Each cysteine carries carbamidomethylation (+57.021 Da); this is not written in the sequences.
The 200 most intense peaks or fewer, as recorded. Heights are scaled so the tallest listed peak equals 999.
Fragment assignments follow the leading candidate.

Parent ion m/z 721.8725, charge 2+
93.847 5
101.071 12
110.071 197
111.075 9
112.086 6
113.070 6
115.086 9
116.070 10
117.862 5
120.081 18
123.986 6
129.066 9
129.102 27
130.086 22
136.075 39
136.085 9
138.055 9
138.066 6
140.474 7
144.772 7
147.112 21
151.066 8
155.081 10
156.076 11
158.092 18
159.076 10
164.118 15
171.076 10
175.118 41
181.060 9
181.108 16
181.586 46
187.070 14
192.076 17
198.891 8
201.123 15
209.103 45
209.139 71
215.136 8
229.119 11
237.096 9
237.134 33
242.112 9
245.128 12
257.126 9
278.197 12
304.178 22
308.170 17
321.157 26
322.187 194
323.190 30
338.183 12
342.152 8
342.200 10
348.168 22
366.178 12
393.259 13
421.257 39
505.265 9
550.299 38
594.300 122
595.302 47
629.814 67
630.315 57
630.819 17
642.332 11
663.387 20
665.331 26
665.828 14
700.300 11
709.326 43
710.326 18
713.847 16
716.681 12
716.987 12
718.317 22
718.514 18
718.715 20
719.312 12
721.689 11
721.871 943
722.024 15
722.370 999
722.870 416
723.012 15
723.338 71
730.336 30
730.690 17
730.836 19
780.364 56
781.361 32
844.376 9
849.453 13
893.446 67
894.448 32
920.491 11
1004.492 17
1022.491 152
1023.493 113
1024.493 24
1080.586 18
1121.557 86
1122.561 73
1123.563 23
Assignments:
175.118  y1
338.183  y2
594.300  y5
709.326  y6
780.364  y7
893.446  y8
1022.491  y9
1121.557  y10
629.814  y11++
665.331  y12++
322.187  b3
421.257  b4
550.299  b5
663.387  b6
849.453  b8
920.491  b9
158.092  y1-NH3
321.157  y2-NH3
304.178  b3-H2O
393.259  a4
721.871  prec++
129.066  internal-AG
159.076  internal-AD-CO
181.108  internal-AH-CO
187.070  internal-AD
201.123  internal-VE-CO
209.103  internal-AH
209.139  internal-HV-CO
229.119  internal-VE
237.134  internal-HV
257.126  internal-AGQ
308.170  internal-AHV
342.200  internal-VEL
348.168  internal-HVE-H2O
366.178  internal-HVE
101.071  immonium Q
110.071  immonium H
112.086  immonium R-NH3
136.075  immonium Y
111.075  immonium H isotope
323.190  b3 isotope
595.302  y5 isotope
630.315  y11++ isotope
630.819  y11++ 2nd isotope
665.828  y12++ isotope
710.326  y6 isotope
722.370  prec++ isotope
722.870  prec++ 2nd isotope
781.361  y7 isotope
894.448  y8 isotope
1023.493  y9 isotope
1024.493  y9 2nd isotope
1122.561  y10 isotope
1123.563  y10 2nd isotope
Potential peptides:
- IAHVELADAGQYR, very high, 99%
PTMs: none | Calculated mass: 1441.7314 Da | Error: -0.6 ppm | Share of listed intensity explained: 86% | Cleavages seen: 11 of 12 | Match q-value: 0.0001 | Protein's organism: Homo sapiens | Observed mass: 1441.730 Da

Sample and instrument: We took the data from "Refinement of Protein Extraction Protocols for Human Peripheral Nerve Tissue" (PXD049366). The sample was obtained from Homo sapiens. Experimental condition: material: sural nerve tissue, fresh frozen; extract: RIPA buffer then 8 M urea, Bullet Blender; dose: 4700 µg tissue. The protease used was trypsin. Mass spectrometer Orbitrap Eclipse, fragmentation HCD.